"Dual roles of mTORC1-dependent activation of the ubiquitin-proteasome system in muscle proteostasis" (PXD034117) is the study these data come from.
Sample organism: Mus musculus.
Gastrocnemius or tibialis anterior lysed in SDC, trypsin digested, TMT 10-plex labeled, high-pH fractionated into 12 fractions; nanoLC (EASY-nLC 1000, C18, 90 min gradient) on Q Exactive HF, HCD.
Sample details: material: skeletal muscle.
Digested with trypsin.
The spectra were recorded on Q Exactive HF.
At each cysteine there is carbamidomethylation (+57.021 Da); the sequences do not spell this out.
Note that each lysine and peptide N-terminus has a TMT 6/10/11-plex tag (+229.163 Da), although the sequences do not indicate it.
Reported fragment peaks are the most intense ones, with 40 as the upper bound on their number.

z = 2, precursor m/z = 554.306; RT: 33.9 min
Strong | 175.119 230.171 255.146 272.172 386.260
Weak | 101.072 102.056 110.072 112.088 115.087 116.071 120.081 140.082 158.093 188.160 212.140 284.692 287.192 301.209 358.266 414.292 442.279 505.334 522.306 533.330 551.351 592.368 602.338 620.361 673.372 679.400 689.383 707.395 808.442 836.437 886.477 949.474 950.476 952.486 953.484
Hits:
  GVFSSEPR: 0.99
Elemental formula: C46[13C]4H79N12[15N]O15
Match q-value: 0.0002
Source protein: Synemin (Synm, Q70IV5)
Location: 939-946
Organism: Mus musculus
Precursor neutral mass: 1106.597 Da
Order not shown by the fragments: none
Explained peaks: 102.056 imm(E) | 112.088 imm(R-NH3) | 120.081 imm(F) | 158.093 y1-NH3 | 175.119 y1 | 230.171 intact tag | 255.146 y2-NH3 | 272.172 y2 | 287.192 b1 | 358.266 a2 | 386.260 b2 | 505.334 a3 | 533.330 b3 | 592.368 a4 | 620.361 b4 | 679.400 a5 | 689.383 b5-H2O | 707.395 b5 | 808.442 a6 | 836.437 b6